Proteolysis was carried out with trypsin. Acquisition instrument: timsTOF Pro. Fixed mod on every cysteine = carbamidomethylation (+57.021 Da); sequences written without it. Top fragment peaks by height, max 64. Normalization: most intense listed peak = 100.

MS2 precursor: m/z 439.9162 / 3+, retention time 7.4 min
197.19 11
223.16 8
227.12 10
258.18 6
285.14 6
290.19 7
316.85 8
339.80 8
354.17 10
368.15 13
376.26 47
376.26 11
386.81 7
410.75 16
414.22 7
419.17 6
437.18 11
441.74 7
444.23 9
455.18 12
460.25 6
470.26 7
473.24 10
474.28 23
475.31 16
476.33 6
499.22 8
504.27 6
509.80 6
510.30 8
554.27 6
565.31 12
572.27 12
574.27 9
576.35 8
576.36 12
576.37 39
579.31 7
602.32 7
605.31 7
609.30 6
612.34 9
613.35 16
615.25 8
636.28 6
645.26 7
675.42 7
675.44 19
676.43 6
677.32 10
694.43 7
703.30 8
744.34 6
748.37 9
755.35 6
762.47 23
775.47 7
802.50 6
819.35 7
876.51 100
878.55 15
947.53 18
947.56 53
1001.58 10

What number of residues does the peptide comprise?
The peptide is 14 residues long.

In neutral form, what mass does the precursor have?
1316.727 Da = 3 × (m/z − 1.00728).

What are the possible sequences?
AVEAAGGSVTVTKK (confidence 99%)

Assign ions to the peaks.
{"258.18": "y_2-17", "376.26": "y_3", "474.28": "y_10(2+)", "509.80": "y_11(2+)", "510.30": "y_11(2+) M+1", "565.31": "y_12-18(2+)", "576.37": "y_5", "675.44": "y_6", "762.47": "y_7", "876.51": "y_9", "947.56": "y_10"}

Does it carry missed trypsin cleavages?
No cut occurred after K13, so the count is 1.

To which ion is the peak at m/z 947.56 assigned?
m/z 947.56 is y_10: the last 10 residues (AGGSVTVTKK), charge 1+.